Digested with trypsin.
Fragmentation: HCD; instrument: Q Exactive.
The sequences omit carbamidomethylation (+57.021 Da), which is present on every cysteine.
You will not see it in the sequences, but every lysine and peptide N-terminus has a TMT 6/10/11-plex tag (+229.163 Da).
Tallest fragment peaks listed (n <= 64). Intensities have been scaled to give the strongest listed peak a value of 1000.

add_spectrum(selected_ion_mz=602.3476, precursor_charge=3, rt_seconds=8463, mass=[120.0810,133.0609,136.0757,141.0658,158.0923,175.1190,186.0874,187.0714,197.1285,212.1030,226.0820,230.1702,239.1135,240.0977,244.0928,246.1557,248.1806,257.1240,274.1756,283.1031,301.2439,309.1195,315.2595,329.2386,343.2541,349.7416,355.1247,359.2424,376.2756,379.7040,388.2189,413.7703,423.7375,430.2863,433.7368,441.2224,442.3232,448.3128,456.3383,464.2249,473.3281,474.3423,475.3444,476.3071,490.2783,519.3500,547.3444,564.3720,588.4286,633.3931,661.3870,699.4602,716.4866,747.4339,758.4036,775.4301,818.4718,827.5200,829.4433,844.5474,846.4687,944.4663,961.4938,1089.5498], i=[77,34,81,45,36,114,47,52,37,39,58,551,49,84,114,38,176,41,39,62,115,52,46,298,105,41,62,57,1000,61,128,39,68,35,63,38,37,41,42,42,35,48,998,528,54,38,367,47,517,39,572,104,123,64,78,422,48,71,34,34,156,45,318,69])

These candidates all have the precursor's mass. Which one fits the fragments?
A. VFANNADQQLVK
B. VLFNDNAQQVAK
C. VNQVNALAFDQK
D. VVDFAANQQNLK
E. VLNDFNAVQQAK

Choice A (VFANNADQQLVK).

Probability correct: 99%
Marked peaks:
| m/z | ion |
|---|---|
| 376.2756 | y1 |
| 475.3444 | y2 |
| 661.3870 | b4 |
| 230.1702 | tag ion |
| 476.3071 | b2 |
| 588.4286 | y3 |
| 775.4301 | b5 |
| 547.3444 | b3 |
| 961.4938 | b7 |
| 329.2386 | b1 |
| 846.4687 | b6 |
| 716.4866 | y4 |
| 301.2439 | a1 |
| 244.0928 | DQ internal |
| 699.4602 | y4-NH3 |
| 758.4036 | b5-NH3 |
| 120.0810 | immonium F |
| 827.5200 | y5-NH3 |
| 1089.5498 | b8 |
| 747.4339 | a5 |
| 187.0714 | AD internal |
| 818.4718 | a6 |
| 186.0874 | AN internal |
| 944.4663 | b7-NH3 |
| 257.1240 | QQ internal |
| 448.3128 | a2 |
| 633.3931 | a4 |
| 519.3500 | a3 |
| 158.0923 | AN-CO internal |
| 844.5474 | y5 |
| 829.4433 | b6-NH3 |